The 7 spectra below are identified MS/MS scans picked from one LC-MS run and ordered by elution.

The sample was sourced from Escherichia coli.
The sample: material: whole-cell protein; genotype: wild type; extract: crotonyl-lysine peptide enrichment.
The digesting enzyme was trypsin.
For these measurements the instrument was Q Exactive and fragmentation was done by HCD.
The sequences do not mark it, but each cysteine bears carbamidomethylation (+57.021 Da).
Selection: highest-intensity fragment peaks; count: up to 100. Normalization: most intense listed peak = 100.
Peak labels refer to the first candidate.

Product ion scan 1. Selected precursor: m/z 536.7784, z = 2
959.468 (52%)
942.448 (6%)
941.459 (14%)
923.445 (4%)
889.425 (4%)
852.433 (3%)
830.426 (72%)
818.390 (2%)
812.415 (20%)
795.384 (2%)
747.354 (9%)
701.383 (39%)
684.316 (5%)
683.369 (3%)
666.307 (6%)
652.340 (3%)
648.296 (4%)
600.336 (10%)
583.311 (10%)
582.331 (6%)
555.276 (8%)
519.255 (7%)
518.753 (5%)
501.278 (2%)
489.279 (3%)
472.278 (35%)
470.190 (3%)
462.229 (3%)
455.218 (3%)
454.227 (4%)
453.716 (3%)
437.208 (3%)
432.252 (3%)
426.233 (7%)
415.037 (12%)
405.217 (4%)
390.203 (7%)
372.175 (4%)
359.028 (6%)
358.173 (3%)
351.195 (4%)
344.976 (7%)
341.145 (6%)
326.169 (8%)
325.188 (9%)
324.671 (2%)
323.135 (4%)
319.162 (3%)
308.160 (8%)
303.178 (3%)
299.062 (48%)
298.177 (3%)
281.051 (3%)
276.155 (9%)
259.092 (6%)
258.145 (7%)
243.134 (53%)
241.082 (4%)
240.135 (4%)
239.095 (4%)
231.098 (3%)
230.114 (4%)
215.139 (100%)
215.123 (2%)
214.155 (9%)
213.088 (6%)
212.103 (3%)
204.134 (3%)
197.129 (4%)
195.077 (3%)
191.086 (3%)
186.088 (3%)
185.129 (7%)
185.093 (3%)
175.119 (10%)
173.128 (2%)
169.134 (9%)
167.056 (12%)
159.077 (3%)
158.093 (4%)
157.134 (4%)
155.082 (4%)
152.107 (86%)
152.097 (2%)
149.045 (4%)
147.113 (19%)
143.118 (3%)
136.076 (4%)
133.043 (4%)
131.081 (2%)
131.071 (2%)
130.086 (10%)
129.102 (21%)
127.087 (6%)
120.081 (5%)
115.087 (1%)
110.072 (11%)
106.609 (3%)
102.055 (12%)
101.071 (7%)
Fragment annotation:
147.113 y1
276.155 y2
472.278 y3
600.336 y4
701.383 y5
351.195 y5++
830.426 y6
959.468 y7
243.134 b2
372.175 b3
129.102 y1-H2O
130.086 y1-NH3
258.145 y2-H2O
582.331 y4-H2O
583.311 y4-NH3
683.369 y5-H2O
812.415 y6-H2O
941.459 y7-H2O
942.448 y7-NH3
455.218 b4-H2O
390.203 b6-H2O++
215.139 a2
212.103 internal TQ-H2O
213.088 internal ET-H2O
230.114 internal TQ
231.098 internal ET
241.082 internal EE-H2O
259.092 internal EE
298.177 internal K(cr)E-CO
308.160 internal K(cr)E-H2O
325.188 internal QK(cr)
326.169 internal K(cr)E
426.233 internal TQK(cr)
454.227 internal QK(cr)E
555.276 internal ETQK(cr)
101.071 imm Q
102.055 imm E
Sequences that fit:
1) IEETQK(cr)EK (99%)
Mods: crotonylation on K6 | Precursor error: -2.4 ppm | Protein's organism: Escherichia coli | Order not shown by the fragments: none

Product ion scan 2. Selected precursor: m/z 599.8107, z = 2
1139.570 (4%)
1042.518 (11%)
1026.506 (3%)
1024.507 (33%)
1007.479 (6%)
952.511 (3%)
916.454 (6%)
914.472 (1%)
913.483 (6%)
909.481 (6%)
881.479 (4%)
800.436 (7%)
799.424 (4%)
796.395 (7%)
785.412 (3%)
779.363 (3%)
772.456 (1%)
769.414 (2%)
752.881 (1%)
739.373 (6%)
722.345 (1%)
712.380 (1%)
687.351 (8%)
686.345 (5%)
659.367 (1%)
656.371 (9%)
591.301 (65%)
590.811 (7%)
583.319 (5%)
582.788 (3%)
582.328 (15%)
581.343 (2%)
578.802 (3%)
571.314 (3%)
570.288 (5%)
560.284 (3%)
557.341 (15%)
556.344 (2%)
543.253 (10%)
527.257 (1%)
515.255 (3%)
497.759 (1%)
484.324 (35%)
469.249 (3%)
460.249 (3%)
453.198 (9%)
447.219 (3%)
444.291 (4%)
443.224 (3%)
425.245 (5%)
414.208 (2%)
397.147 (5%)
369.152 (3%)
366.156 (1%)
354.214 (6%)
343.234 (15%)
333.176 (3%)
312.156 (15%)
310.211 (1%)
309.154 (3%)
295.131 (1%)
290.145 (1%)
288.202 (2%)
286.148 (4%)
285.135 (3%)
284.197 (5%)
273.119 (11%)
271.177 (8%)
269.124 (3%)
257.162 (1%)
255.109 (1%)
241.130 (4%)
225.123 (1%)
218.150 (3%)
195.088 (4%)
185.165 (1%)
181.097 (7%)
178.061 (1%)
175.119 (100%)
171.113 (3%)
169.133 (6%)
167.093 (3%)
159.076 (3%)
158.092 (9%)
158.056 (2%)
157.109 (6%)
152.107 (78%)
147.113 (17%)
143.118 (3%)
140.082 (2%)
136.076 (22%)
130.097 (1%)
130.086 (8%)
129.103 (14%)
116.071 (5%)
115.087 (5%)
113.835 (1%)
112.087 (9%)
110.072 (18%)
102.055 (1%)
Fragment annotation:
175.119 y1
290.145 y2
460.249 y4
656.371 y5
785.412 y6
913.483 y7
1042.518 y8
286.148 b2
414.208 b3
543.253 b4
739.373 b5
796.395 b6
909.481 b7
1024.507 b8
157.109 y1-H2O
158.092 y1-NH3
273.119 y2-NH3
443.224 y4-NH3
269.124 b2-NH3
722.345 b5-NH3
779.363 b6-NH3
1007.479 b8-NH3
515.255 a4
881.479 a7
590.811 p-H2O++
591.301 p-NH3++
102.055 imm E
112.087 imm R-NH3
Sequences that fit:
1) REQEK(cr)GLDR (99%)
Mods: crotonylation on K5 | Precursor error: -2.8 ppm | Protein's organism: Escherichia coli | Order not shown by the fragments: none

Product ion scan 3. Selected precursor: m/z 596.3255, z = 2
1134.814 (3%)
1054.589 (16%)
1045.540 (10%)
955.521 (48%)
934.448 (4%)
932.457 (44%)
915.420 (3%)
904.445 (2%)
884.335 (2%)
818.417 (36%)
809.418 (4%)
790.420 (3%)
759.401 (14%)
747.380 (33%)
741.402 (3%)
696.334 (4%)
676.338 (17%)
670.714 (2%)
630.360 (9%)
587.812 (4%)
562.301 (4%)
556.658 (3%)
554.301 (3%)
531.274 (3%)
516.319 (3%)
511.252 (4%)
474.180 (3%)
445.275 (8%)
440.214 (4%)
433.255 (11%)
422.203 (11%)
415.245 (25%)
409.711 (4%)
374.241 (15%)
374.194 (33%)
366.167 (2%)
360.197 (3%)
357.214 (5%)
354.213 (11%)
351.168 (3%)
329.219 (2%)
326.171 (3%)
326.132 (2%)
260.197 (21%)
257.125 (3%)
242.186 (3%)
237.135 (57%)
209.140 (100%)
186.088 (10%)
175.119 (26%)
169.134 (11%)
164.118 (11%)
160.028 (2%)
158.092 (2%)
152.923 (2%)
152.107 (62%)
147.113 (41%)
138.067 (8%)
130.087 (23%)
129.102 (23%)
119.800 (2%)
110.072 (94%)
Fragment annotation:
147.113 y1
260.197 y2
374.241 y3
445.275 y4
516.319 y5
630.360 y6
759.401 y7
955.521 y8
1054.589 y9
237.135 b2
433.255 b3
562.301 b4
676.338 b5
747.380 b6
374.194 b6++
818.417 b7
409.711 b7++
932.457 b8
1045.540 b9
129.102 y1-H2O
130.087 y1-NH3
242.186 y2-H2O
357.214 y3-NH3
415.245 b3-H2O
209.140 a2
790.420 a7
587.812 p-NH3++
158.092 internal NA-CO
186.088 internal NA
257.125 internal NAA
326.171 internal K(cr)E
422.203 internal K(cr)EN-H2O
440.214 internal K(cr)EN
511.252 internal K(cr)ENA
110.072 imm H
Sequences that fit:
1) HVK(cr)ENAANIK (99%)
Mods: crotonylation on K3 | Precursor error: -3.6 ppm | Protein's organism: Escherichia coli | Order not shown by the fragments: none

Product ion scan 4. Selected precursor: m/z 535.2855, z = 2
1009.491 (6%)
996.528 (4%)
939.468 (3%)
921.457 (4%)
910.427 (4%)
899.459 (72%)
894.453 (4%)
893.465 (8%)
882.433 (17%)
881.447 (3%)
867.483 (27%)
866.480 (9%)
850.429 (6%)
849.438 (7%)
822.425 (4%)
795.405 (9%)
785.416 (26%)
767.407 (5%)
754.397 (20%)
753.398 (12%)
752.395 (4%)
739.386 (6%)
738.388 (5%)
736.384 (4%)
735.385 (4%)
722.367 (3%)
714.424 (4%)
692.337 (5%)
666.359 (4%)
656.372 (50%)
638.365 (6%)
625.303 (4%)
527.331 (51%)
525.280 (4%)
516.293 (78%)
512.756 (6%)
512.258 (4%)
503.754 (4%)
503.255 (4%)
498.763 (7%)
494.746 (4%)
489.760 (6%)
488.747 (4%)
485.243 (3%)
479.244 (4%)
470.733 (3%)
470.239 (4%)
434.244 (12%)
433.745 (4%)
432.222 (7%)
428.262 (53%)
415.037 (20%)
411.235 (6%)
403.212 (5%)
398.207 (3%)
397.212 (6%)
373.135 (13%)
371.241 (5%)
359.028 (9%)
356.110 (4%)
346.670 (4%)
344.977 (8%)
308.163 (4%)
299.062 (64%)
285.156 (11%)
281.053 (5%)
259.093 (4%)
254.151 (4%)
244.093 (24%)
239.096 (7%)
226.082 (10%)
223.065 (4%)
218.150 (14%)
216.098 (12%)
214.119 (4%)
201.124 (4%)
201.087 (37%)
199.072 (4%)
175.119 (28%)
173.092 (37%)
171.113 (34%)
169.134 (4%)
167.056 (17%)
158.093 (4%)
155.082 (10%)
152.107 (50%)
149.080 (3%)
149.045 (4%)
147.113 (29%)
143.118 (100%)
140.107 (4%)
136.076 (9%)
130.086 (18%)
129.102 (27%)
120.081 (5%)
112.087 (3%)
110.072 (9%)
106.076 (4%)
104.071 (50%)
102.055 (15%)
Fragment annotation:
175.119 y1
371.241 y2
428.262 y3
527.331 y4
656.372 y5
785.416 y6
899.459 y7
171.113 b2
285.156 b3
158.093 y1-NH3
411.235 y3-NH3
638.365 y5-H2O
767.407 y6-H2O
881.447 y7-H2O
882.433 y7-NH3
143.118 a2
373.135 internal NEE
102.055 imm E
112.087 imm R-NH3
Sequences that fit:
1) AVNEEVGK(cr)R (99%)
Mods: crotonylation on K8 | Precursor error: +0.1 ppm | Protein's organism: Escherichia coli | Order not shown by the fragments: A1-V2

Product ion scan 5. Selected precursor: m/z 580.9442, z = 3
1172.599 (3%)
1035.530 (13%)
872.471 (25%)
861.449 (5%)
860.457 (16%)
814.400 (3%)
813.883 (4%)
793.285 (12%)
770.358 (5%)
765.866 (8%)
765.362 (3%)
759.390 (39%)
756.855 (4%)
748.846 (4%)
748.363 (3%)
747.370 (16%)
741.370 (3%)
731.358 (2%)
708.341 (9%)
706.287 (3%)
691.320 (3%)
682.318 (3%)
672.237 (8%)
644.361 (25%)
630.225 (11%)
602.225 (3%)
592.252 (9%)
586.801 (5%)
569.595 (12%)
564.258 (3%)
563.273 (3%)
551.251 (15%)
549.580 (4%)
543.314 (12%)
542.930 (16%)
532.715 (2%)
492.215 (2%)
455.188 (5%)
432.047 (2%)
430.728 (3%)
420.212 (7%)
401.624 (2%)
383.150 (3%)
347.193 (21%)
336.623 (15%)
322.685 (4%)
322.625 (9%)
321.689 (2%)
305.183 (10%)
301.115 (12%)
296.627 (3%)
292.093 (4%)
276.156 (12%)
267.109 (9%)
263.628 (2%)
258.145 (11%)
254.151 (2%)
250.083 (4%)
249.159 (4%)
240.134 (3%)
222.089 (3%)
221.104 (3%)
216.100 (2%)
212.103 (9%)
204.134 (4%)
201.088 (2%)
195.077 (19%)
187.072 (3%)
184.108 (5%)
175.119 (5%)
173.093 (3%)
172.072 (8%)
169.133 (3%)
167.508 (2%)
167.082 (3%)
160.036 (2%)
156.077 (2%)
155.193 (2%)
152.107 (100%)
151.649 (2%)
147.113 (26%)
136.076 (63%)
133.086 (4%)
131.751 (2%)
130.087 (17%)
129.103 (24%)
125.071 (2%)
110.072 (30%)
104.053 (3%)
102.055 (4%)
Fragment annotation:
147.113 y1
276.156 y2
347.193 y3
543.314 y4
644.361 y5
322.685 y5++
759.390 y6
872.471 y7
1035.530 y8
1172.599 y9
586.801 y9++
708.341 y11++
765.362 y12++
813.883 y13++
542.930 y13+++
212.103 b2
706.287 b6
129.103 y1-H2O
130.087 y1-NH3
258.145 y2-H2O
741.370 y6-H2O
756.855 y12-NH3++
195.077 b2-NH3
184.108 a2
173.093 internal AE-CO
201.088 internal AE
267.109 internal EH
455.188 internal PNNE
102.055 imm E
110.072 imm H
136.076 imm Y
Sequences that fit:
1) NPNNEHYLDTK(cr)AEK (99%)
Mods: crotonylation on K11 | Precursor error: -0.4 ppm | Protein's organism: Escherichia coli | Order not shown by the fragments: N4-E5

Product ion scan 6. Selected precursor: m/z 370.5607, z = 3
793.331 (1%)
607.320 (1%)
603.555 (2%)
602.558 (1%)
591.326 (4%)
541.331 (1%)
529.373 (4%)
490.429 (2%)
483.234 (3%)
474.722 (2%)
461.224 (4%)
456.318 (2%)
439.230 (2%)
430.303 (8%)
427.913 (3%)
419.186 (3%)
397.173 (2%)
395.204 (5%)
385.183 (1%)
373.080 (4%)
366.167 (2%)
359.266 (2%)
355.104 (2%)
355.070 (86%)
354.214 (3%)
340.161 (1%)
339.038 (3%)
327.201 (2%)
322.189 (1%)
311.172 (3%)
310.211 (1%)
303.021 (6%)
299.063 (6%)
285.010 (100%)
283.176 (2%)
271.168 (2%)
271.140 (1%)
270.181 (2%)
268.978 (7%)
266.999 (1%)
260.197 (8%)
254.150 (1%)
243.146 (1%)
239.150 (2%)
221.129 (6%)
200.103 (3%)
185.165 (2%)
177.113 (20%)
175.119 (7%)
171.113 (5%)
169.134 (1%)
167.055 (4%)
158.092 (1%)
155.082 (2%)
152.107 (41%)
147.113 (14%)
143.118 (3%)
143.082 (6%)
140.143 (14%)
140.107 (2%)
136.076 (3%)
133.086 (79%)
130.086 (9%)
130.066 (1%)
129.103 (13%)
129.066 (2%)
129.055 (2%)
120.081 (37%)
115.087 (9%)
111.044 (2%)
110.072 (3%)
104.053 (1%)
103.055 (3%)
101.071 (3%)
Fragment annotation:
147.113 y1
260.197 y2
359.266 y3
430.303 y4
529.373 y5
143.082 b2
200.103 b3
271.140 b4
385.183 b5
129.103 y1-H2O
130.086 y1-NH3
115.087 a2
243.146 a4
Sequences that fit:
1) AAGANK(cr)VAVIK (90%)
Mods: crotonylation on K6 | Precursor error: -0.2 ppm | Protein's organism: Escherichia coli | Order not shown by the fragments: none

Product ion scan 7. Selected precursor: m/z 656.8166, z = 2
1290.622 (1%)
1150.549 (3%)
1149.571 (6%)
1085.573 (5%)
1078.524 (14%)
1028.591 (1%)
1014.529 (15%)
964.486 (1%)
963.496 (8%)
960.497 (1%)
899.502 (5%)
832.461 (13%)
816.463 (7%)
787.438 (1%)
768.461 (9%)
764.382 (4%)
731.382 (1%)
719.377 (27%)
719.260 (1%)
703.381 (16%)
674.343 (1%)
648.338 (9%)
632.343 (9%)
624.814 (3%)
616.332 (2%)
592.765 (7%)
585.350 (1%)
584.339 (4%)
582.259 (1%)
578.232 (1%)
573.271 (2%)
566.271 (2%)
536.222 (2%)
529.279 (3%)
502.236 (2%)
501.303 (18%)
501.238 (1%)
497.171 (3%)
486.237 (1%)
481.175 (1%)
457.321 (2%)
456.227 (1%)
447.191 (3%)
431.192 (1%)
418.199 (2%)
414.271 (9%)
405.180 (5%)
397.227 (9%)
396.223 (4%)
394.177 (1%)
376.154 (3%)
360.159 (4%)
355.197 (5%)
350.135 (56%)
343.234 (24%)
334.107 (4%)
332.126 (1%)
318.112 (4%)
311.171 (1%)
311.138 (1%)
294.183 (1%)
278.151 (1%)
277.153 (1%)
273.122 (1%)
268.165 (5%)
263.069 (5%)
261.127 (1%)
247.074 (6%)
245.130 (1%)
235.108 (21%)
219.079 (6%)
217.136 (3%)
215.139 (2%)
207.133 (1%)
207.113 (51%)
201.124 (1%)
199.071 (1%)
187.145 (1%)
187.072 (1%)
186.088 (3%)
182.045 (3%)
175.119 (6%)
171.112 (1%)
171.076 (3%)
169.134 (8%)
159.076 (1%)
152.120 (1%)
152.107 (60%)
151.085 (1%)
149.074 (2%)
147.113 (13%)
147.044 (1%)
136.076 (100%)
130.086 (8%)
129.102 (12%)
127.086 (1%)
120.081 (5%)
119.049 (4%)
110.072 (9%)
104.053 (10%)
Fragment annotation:
147.113 y1
343.234 y2
414.271 y3
501.303 y4
648.338 y5
719.377 y6
832.461 y7
963.496 y8
1078.524 y9
1149.571 y10
235.108 b2
350.135 b3
481.175 b4
129.102 y1-H2O
130.086 y1-NH3
584.339 y5-CH4SO
768.461 y7-CH4SO
899.502 y8-CH4SO
1014.529 y9-CH4SO
1085.573 y10-CH4SO
332.126 b3-H2O
207.113 a2
624.814 p-CH4SO++
159.076 internal SA
187.072 internal AD
217.136 internal ML-CO
219.079 internal AM(ox)
245.130 internal ML
247.074 internal DM
268.165 internal AK(cr)
318.112 internal ADM
355.197 internal SAK(cr)
360.159 internal DML
502.236 internal M(ox)SAK(cr)
104.053 imm M
136.076 imm Y
Sequences that fit:
1) YADMLAM(ox)SAK(cr)K (90%)
2) YADM(ox)LAMSAK(cr)K (5%)
Mods: oxidation on M7 and crotonylation on K10 | Precursor error: -1.3 ppm | Protein's organism: Escherichia coli | Order not shown by the fragments: none